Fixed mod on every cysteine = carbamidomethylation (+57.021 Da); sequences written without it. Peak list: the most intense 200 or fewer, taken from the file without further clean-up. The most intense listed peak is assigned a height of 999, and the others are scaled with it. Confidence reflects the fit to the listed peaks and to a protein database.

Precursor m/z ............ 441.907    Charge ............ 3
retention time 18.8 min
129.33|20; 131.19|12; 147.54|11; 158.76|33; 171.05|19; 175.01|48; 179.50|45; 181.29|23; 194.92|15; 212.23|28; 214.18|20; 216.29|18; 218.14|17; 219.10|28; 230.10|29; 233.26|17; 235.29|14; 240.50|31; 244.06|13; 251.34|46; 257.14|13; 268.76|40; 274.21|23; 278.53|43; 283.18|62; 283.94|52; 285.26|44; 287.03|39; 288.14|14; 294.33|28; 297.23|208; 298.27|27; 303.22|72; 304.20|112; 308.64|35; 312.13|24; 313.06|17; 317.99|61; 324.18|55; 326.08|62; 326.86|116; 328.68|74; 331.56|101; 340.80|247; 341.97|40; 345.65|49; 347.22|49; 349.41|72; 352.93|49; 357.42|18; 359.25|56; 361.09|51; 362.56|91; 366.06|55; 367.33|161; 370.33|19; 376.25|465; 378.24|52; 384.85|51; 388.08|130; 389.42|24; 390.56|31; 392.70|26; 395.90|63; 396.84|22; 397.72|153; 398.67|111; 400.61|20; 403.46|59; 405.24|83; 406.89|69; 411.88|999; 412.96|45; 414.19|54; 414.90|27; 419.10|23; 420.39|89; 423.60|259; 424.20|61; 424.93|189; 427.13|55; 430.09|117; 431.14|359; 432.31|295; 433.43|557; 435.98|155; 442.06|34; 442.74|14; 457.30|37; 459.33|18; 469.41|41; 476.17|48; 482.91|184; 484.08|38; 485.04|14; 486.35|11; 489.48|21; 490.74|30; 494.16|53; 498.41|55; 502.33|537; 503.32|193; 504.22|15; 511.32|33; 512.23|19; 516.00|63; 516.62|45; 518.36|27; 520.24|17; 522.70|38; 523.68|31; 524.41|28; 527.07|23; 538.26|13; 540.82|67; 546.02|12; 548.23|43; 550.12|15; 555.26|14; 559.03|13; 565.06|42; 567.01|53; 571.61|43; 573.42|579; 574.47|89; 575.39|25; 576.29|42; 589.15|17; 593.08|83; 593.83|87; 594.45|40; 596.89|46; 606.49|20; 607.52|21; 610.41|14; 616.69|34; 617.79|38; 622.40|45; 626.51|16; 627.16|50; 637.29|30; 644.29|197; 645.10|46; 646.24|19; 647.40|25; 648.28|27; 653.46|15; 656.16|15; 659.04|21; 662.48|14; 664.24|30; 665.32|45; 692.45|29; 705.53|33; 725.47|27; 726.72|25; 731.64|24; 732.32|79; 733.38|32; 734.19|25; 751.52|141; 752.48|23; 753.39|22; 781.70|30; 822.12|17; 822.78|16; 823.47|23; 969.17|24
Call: HREGLSAAAQQR - 0.99
PTMs: none
Elemental formula: C53H90N22O18
Cleavages seen: 8 of 11
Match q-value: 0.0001
Neutral mass: 1322.699 Da
Matched peaks: {"303.22": "y2 +QR", "431.14": "y3 +Q", "502.33": "y4 +A", "573.42": "y5 +A", "644.29": "y6 +A", "593.83": "y11(2+)", "294.33": "b2 +HR", "297.23": "b5(2+) +EGL", "340.80": "b6(2+) +S", "751.52": "b7 +A", "376.25": "b7(2+)", "411.88": "b8(2+) +A", "405.24": "b3-H2O", "367.33": "b7-H2O(2+)", "435.98": "precursor-H2O(3+)", "503.32": "y4 isotope", "574.47": "y5 isotope", "645.10": "y6 isotope", "752.48": "b7 isotope"}

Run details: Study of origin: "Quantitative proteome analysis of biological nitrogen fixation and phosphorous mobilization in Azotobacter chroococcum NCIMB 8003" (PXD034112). The proteins were cleaved with trypsin. How were the spectra acquired? On Orbitrap Fusion, using CID. MS2 resolution: low (0.5 m/z tolerance).